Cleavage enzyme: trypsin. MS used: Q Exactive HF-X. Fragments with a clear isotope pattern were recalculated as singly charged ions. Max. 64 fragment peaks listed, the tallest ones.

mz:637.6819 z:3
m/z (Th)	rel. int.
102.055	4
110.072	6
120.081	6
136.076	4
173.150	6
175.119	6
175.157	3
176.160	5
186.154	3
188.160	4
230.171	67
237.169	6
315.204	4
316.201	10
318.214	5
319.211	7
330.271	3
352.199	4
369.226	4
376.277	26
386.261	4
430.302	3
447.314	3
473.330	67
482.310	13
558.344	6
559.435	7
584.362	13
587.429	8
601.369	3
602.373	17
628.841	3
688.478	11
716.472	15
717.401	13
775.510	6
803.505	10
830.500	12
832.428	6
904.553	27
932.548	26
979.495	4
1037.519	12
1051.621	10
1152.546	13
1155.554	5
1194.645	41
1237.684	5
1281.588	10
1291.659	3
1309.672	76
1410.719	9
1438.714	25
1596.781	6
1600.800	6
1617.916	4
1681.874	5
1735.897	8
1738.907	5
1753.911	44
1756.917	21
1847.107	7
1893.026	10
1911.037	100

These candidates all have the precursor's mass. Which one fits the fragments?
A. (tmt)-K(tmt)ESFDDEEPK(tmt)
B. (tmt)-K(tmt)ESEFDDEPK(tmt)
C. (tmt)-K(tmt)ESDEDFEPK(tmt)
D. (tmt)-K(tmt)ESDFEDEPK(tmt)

Option: B; peptide: (tmt)-K(tmt)ESEFDDEPK(tmt).

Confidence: near certain
Fragment assignments:
102.055  immonium E
120.081  immonium F
230.171  intact tag
237.169  y2++
376.277  y1
473.330  y2
559.435  a1
584.362  y3-H2O
587.429  b1
602.373  y3
688.478  a2
716.472  b2
717.401  y4
775.510  a3
803.505  b3
832.428  y5
904.553  a4
932.548  b4
979.495  y6
1194.645  b6
1291.659  b7-H2O
1309.672  b7
1410.719  a8
1438.714  b8
1911.037  parent